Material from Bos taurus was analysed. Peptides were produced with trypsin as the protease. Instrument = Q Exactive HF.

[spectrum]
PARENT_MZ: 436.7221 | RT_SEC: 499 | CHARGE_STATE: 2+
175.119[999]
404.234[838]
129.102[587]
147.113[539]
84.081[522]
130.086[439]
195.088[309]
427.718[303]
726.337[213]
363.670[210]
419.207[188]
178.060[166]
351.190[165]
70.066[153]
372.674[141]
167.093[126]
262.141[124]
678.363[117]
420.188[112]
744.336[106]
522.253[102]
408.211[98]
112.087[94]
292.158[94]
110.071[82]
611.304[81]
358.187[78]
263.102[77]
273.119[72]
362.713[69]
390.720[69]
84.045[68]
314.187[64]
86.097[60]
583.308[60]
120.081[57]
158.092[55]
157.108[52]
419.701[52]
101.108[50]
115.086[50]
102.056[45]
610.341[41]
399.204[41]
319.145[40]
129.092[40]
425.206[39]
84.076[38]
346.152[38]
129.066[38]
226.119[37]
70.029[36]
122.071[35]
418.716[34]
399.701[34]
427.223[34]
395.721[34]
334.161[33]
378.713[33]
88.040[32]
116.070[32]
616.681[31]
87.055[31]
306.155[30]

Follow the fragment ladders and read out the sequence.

Since the precursor at m/z 436.7221 has charge 2+, its neutral mass is 871.430 Da.

The y ions, taken from the C-terminus, build up from water plus a proton (19.018):
y1 147.113: +128.095 = K
y2 262.141: +115.028 = D
y3 425.206: +163.065 = Y
y4 522.253: +97.047 = P
y5 678.363: +156.110 = R
End of the y ladder to MH+: 194.07 = a mass that would fit G + H

b ladder from the N-terminus, baseline proton = 1.007:
b2 195.088: +194.081 = a mass that would fit G + H
b3 351.190: +156.102 = R
b5 611.304: +260.114 = a mass that would fit L/I + M(+15.99), or P + Y
b6 726.337: +115.033 = D
Gap from the last b ion to MH+ - H2O: 128.09 = K

So far the sequence reads [gap 194.081]RPYDK, with masses in place of the unread parts.

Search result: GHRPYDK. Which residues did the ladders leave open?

The gap of 194.081 is GH, calculated 194.080.
The peptide's calculated mass is 871.430 Da.

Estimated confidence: very high, 99%
Marked peaks: 147.113 y1, 262.141 y2, 425.206 y3, 522.253 y4, 678.363 y5, 408.211 y6^2, 195.088 b2, 351.190 b3, 611.304 b5, 306.155 b5^2, 726.337 b6, 363.670 b6^2, 129.102 y1-18, 130.086 y1-17, 399.204 y6-18^2, 399.701 y6-17^2, 334.161 b3-17, 167.093 a2, 583.308 a5, 427.718 prec-18^2, 70.066 Imm-P, 84.081 Imm-K-17, 88.040 Imm-D, 101.108 Imm-K, 110.071 Imm-H, 112.087 Imm-R-17